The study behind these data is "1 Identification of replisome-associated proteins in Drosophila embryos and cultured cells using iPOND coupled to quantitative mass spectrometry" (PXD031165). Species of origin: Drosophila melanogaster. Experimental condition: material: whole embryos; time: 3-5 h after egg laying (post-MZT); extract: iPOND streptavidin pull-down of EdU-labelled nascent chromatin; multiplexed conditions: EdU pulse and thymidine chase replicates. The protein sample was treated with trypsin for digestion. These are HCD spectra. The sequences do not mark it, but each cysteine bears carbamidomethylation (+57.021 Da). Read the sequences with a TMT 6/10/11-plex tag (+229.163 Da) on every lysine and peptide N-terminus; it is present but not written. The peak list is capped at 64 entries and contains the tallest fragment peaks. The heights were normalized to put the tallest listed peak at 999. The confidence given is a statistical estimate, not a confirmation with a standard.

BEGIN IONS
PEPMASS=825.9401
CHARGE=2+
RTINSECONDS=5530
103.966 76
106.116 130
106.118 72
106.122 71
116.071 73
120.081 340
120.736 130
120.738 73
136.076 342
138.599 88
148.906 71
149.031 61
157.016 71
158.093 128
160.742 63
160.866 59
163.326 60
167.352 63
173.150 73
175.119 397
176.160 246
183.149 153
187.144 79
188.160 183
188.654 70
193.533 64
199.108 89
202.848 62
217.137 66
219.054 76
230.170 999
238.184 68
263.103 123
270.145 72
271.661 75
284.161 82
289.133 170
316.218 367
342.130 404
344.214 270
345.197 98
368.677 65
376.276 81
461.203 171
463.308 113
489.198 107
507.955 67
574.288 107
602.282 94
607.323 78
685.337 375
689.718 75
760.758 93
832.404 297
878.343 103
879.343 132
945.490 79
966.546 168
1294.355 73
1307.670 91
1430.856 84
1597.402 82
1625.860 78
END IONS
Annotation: 230.170 intact tag | 342.130 int(PED) | 175.119 y1 | 685.337 b4 | 316.218 a1 | 120.081 imm(F) | 832.404 b5 | 344.214 b1 | 289.133 y2-NH3 | 966.546 y8 | 158.093 y1-NH3 | 489.198 int(PEDF) | 602.282 int(PEDFL) | 1307.670 y11 | 945.490 b6 | 607.323 y5
Putative peptide: NPEDFLVSTLMR
Confidence: near certain, 99%
Molecular formula: C70[13C]4H120N17[15N]O22S | Monoisotopic mass: 1649.8650 Da | Error: +0.4 ppm | Matched intensity: 49% | Cleavages seen: 6 of 11 | Species: Drosophila melanogaster | Precursor neutral mass: 1649.866 Da | Order taken from the database: P2-D4, S8-M11